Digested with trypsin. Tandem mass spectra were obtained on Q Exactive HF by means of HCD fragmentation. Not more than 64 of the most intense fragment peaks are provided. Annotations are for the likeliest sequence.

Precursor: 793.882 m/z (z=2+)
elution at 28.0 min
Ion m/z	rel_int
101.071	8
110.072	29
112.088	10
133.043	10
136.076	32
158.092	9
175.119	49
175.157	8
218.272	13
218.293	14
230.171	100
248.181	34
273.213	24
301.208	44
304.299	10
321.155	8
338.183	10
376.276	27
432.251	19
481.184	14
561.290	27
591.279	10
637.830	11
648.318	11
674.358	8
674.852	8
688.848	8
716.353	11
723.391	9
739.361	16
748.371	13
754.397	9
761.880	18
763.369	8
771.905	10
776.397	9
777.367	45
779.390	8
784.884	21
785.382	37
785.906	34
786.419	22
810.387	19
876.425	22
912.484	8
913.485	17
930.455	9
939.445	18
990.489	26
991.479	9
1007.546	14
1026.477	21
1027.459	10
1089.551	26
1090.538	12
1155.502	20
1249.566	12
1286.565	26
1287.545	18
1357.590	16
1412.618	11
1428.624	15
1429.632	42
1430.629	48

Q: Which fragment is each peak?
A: 175.119 -> y1+ +R, 338.183 -> y2+ +Y, 810.387 -> y6+, 939.445 -> y7+ +E, 1026.477 -> y8+ +S, 1155.502 -> y9+ +E, 1286.565 -> y10+ +M, 301.208 -> b1+ +(tmt)-A, 432.251 -> b2+ +M, 561.290 -> b3+ +E, 648.318 -> b4+ +S, 777.367 -> b5+ +E, 876.425 -> b6+ +V, 990.489 -> b7+ +N, 1089.551 -> b8+ +V, 1249.566 -> b9+ +C(cam), 1412.618 -> b10+ +Y, 158.092 -> y1-NH3+, 321.155 -> y2-NH3+, 481.184 -> y3-NH3+, 273.213 -> a1+, 784.884 -> parent-H2O++, 112.088 -> Imm-R-NH3, 133.043 -> Imm-C(cam), 136.076 -> Imm-Y, 230.171 -> intact tag, 785.382 -> parent-H2O++ isotope

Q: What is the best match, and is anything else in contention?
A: (tmt)-AMESEVNVC(cam)YR
Assignment confidence: almost certain

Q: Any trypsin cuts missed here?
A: No, none.

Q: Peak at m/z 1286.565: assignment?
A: m/z 1286.565 is y10+: the last 10 residues (MESEVNVCYR), charge 1+.

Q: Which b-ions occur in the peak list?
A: b1, b2, b3, b4, b5, b6, b7, b8, b9 and b10.

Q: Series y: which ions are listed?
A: y1, y2, y6, y7, y8, y9 and y10.